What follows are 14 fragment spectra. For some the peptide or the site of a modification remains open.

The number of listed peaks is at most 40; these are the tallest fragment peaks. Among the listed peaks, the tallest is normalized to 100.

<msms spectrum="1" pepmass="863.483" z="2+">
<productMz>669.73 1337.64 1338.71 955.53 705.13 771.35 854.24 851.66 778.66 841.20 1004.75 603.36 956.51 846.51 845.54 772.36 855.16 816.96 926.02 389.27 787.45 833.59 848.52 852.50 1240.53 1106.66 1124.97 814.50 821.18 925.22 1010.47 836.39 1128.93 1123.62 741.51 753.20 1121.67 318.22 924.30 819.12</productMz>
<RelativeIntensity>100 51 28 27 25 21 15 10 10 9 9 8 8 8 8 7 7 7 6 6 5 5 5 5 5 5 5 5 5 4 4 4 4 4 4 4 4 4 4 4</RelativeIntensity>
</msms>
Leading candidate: VAFAPN[Deamidated]GLPAALTQLNK
Probability: 95%
Competing matches: none close
Annotated peaks:
318.22  b3
389.27  b4
603.36  y5
669.73  y13^2
705.13  y14^2
771.35  b8
772.36  b8 iso1
778.66  y15^2
787.45  y7
854.24  precursor-H2O^2
955.53  y9
956.51  y9 iso1
1010.47  b11
1106.66  b12-NH3
1123.62  b12
1240.53  y12
1337.64  y13
1338.71  y13 iso1

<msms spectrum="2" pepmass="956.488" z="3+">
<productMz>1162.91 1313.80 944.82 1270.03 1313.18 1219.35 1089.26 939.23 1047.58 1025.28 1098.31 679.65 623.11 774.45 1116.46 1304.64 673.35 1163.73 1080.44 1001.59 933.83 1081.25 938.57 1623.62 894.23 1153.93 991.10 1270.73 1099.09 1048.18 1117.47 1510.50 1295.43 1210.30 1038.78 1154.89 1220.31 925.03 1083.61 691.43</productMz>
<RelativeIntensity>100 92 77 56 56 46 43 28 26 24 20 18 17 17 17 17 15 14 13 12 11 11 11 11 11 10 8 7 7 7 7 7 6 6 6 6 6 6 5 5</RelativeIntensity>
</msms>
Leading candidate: NQSTLFQDFSQTILKN[Deamidated]NITPEATQK
Probability: 70%
Competing matches: NQSTLFQDFSQTILKNN[Deamidated]ITPEATQK, 25%
Annotated peaks (first sequence):
623.11  y11^2
673.35  y6
679.65  y12^2
691.43  b6
774.45  y7
894.23  y16^2
925.03  b16-H2O^2
933.83  b16^2
991.10  b17^2
1001.59  y9
1025.28  y18^2
1047.58  b18^2
1080.44  y19-H2O^2 or y19-NH3^2
1089.26  y19^2
1098.31  b19^2
1116.46  y10
1117.47  y10 iso1
1153.93  y20-H2O^2 or y20-NH3^2
1162.91  y20^2
1210.30  y21-H2O^2
1219.35  y21^2
1270.03  y22^2
1304.64  y23-NH3^2 or y23-H2O^2
1313.18  y23^2
1510.50  b13
1623.62  b14

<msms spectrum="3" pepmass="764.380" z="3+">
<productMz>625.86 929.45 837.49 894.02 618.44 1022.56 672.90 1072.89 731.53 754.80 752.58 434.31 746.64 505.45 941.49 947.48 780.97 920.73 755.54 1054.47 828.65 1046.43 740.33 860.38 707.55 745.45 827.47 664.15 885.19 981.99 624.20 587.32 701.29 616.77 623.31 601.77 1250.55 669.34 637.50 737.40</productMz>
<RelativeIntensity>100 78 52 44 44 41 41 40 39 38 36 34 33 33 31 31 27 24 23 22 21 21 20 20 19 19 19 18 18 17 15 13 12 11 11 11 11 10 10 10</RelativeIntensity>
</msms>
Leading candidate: AQEMLNQSKDQASEIIAN[Deamidated]ATK
Probability: 95%
Competing matches: none close
Annotated peaks:
434.31  y4
505.45  y5
618.44  y6
637.50  b11^2
664.15  b12-H2O^2
669.34  b6-H2O
672.90  b12^2
707.55  b13-H2O^2
731.53  y7
780.97  b14^2
828.65  b15-H2O^2
837.49  b15^2
860.38  y8 or y16^2
885.19  b16-H2O^2
894.02  b16^2
920.73  b17-H2O^2
929.45  b17^2
947.48  y9
981.99  y18^2
1022.56  b19^2
1046.43  y19^2
1072.89  b20^2

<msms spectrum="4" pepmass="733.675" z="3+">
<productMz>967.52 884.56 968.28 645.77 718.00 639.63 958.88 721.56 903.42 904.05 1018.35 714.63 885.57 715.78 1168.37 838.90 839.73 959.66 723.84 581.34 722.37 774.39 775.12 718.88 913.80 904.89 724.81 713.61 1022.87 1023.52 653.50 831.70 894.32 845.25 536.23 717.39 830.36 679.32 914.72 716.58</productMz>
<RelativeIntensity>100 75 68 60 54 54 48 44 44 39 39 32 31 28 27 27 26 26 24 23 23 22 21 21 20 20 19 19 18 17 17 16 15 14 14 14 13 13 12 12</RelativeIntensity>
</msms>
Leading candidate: YTQEEIETLDSYIDHWR isolated at M+1
Probability: 90%
Competing matches: none close
Annotated peaks:
653.50  y10^2
679.32  y16^3
718.00  y11^2
774.39  y12^2
838.90  y13^2
903.42  y14^2
967.52  y15^2
1018.35  y16^2

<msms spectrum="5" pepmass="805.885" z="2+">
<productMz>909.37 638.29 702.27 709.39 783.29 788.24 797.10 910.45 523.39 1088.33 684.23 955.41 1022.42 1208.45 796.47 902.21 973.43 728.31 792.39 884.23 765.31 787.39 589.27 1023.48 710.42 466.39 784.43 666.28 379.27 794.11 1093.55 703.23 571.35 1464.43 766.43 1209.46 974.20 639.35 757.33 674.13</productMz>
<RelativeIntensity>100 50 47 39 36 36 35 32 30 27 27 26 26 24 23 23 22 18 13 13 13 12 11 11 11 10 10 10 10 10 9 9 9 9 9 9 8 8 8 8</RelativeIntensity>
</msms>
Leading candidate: TSDVDAIVTAN[Deamidated]GSMTK
Probability: 99%
Competing matches: none close
Annotated peaks:
379.27  y3
466.39  y4
523.39  y5
571.35  b6-H2O
589.27  b6
638.29  y6
639.35  y6 iso1
674.13  a7
684.23  b7-H2O
702.27  b7
703.23  b7 iso1
709.39  y7
710.42  y7 iso1
783.29  b8-H2O
784.43  b8-H2O iso1
792.39  y8-H2O
797.10  precursor-H2O^2
884.23  b9-H2O
902.21  b9
909.37  y9
910.45  y9 iso1
955.41  b10-H2O
973.43  b10
1022.42  y10
1023.48  y10 iso1
1088.33  b11
1093.55  y11
1208.45  y12
1209.46  y12 iso1
1464.43  b15

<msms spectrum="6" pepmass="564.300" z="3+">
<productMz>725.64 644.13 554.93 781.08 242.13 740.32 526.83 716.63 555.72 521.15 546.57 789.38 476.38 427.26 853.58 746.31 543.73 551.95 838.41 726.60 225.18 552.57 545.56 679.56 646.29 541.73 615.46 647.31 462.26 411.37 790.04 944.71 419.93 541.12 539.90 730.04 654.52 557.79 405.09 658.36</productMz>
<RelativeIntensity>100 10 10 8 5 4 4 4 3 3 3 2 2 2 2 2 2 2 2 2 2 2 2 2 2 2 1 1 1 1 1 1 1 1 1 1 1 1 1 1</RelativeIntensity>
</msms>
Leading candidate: IQYGN[Deamidated]GIVVVHSFEK
Probability: 98%
Competing matches: none close
Annotated peaks:
242.13  b2
526.83  y14^3
644.13  y12^2
725.64  y13^2
746.31  y6
789.38  y14^2

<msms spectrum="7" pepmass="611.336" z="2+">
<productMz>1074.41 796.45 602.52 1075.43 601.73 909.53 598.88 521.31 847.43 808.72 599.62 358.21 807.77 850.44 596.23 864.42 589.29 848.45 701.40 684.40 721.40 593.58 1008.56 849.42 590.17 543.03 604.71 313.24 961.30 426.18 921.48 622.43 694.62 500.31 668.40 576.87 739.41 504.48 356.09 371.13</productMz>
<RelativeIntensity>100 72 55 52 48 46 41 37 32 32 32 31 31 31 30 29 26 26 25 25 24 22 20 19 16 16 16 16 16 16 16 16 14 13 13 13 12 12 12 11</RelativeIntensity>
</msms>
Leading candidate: ADIAEVYQAIK isolated at M+1
Probability: 99%
Competing matches: none close
Annotated peaks:
313.24  y3-H2O
371.13  b4
500.31  b5
601.73  precursor-H2O^2
622.43  y5
721.40  y6
850.44  y7
921.48  y8
961.30  b9
1074.41  b10
1075.43  b10 iso1

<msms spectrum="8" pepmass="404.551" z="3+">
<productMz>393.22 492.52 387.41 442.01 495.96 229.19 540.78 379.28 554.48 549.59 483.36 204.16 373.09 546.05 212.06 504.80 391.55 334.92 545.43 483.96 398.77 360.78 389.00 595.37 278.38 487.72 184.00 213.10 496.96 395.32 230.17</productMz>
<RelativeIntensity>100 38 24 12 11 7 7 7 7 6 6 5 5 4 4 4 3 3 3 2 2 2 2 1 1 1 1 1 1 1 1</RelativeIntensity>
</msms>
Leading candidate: NNTTLIHVN[Deamidated]GK
Probability: 90%
Competing matches: none close
Annotated peaks:
204.16  y2
212.06  b2-NH3
229.19  b2
334.92  y6^2
442.01  y8^2
492.52  y9^2
495.96  b9-H2O^2
504.80  b9^2
549.59  y10^2

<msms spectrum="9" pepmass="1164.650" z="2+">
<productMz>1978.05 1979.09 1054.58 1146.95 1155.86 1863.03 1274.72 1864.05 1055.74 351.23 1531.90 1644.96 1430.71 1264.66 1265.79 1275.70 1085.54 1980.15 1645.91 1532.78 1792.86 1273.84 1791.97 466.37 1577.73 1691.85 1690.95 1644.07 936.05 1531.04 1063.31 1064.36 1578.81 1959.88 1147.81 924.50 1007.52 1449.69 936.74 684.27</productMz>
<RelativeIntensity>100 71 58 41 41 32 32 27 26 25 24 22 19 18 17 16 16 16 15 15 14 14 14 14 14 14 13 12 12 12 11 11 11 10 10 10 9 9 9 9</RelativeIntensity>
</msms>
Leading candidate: ASGIELIITRPLGGAQLTAN[Deamidated]FGK
Probability: 95%
Competing matches: none close
Annotated peaks:
351.23  y3
466.37  y4
684.27  b7
936.05  y18^2
1007.52  y10
1054.58  b10
1055.74  b10 iso1
1063.31  b21^2
1085.54  y21^2
1155.86  precursor-H2O^2
1264.66  b12
1265.79  b12 iso1
1274.72  y13
1275.70  y13 iso1
1430.71  y14
1449.69  b15
1531.90  y15
1532.78  y15 iso1
1577.73  b16
1578.81  b16 iso1
1644.96  y16
1645.91  y16 iso1
1690.95  b17
1691.85  b17 iso1
1791.97  b18
1792.86  b18 iso1
1863.03  b19
1864.05  b19 iso1
1959.88  b20-H2O
1978.05  b20
1979.09  b20 iso1

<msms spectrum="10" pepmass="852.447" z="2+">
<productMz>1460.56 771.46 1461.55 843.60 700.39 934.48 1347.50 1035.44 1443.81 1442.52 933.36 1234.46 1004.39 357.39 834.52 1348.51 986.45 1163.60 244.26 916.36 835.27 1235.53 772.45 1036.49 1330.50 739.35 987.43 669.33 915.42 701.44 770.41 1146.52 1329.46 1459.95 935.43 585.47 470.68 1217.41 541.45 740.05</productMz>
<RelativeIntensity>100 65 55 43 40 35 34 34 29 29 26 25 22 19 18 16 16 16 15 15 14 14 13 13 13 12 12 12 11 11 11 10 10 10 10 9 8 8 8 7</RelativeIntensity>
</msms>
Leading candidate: LINEAQTYAN[Deamidated]DILPK
Probability: 98%
Competing matches: none close
Annotated peaks:
244.26  y2
357.39  y3
541.45  b5
585.47  y5
669.33  b6
700.39  y6
701.44  y6 iso1
739.35  y13^2
770.41  b7
771.46  y7
772.45  y7 iso1
843.60  precursor-H2O^2
915.42  b8-H2O
916.36  b8-NH3 or y8-H2O
933.36  b8
934.48  y8
935.43  y8 iso1
986.45  b9-H2O
1004.39  b9
1035.44  y9
1036.49  y9 iso1
1146.52  y10-NH3
1163.60  y10
1234.46  y11 or b11
1329.46  b12-H2O
1330.50  b12-NH3
1347.50  b12
1348.51  b12 iso1
1442.52  b13-H2O
1460.56  b13
1461.55  b13 iso1

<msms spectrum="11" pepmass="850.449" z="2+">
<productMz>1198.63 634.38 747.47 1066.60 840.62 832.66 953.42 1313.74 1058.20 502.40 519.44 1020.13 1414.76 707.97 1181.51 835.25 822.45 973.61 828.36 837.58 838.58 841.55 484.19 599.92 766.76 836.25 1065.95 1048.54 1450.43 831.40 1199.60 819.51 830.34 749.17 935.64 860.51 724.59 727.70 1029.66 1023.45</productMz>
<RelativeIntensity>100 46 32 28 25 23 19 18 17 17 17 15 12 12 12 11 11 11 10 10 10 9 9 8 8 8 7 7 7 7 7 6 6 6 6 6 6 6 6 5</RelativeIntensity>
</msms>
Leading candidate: N[Deamidated]GITDPQLLIDSTVGR
Probability: 98%
Competing matches: none close
Annotated peaks:
484.19  b5-H2O
502.40  b5 or y5-NH3
519.44  y5
599.92  y11^2
634.38  y6
707.97  y13^2
747.47  y7
822.45  b8-H2O
840.62  b8
860.51  y8
935.64  b9-H2O
953.42  b9
973.61  y9
1048.54  b10-H2O
1066.60  b10
1181.51  b11
1198.63  y11
1199.60  y11 iso1
1313.74  y12
1414.76  y13

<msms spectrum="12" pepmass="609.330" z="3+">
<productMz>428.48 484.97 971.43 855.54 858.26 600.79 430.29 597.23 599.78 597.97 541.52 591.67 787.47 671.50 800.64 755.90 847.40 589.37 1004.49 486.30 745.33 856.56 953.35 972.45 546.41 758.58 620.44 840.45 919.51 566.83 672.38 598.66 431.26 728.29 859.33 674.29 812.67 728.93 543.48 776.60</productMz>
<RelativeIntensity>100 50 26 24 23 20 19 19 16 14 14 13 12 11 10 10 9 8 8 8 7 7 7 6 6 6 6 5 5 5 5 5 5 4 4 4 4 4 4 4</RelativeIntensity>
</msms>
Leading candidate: N[Deamidated]ISSTKLLLDLTTDYK
Probability: 90%
Competing matches: none close
Annotated peaks:
428.48  y7^2
484.97  y8^2
541.52  y9^2
597.97  y10^2
600.79  b11^2
728.29  b7-NH3
745.33  b7
755.90  y13^2
847.40  y15-NH3^2 or y15-H2O^2
855.54  y7 or y15^2
858.26  b8
859.33  b8 iso1
971.43  b9
972.45  b9 iso1

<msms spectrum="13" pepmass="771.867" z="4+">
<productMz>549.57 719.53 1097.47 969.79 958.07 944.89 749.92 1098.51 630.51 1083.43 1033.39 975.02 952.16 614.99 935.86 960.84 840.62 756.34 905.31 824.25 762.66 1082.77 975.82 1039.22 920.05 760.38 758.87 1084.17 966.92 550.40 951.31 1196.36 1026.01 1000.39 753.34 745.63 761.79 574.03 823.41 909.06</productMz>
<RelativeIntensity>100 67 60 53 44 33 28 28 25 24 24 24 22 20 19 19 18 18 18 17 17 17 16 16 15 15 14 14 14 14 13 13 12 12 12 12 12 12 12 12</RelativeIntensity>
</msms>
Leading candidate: VIFMDEGQIIEENQPDAFFDKPESER isolated at M+1
Probability: 65%
Competing matches: VIFMDEGQIIEEN[Deamidated]QPDAFFDKPESER, 20%; something else, 15%
Annotated peaks (first sequence):
719.53  y12^2
824.25  b14^2
840.62  y14^2
905.31  y15^2
909.06  y23^3
958.07  y24^3
969.79  y16^2
1026.01  y17^2
1033.39  b9
1039.22  b18^2
1082.77  y18^2

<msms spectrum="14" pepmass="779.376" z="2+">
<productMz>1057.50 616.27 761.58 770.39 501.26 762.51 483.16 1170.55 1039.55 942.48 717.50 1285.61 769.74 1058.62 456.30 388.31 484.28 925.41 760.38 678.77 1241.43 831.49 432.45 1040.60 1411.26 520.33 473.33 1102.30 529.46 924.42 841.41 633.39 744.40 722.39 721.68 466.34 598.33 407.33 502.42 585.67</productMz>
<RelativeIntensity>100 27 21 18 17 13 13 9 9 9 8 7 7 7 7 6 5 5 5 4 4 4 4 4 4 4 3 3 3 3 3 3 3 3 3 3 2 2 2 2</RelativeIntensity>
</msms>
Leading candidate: NSADLPENTPSN[Deamidated]GLK
Probability: 95%
Competing matches: none close
Annotated peaks:
388.31  b4
432.45  y4
473.33  a5
483.16  b5-H2O
501.26  b5
529.46  y10^2
616.27  y6
678.77  y13^2
717.50  y7
722.39  y14^2
770.39  precursor-H2O^2
831.49  y8
841.41  b8
924.42  b9-H2O
925.41  b9-NH3
942.48  b9
1039.55  b10
1057.50  y10
1058.62  y10 iso1
1170.55  y11
1241.43  b12
1285.61  y12

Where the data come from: Species listed for the study: Bathymodiolus thermophilus and Bathymodiolus azoricus. The digestion used trypsin. Low-resolution MS/MS; allow 0.5 m/z on fragment masses.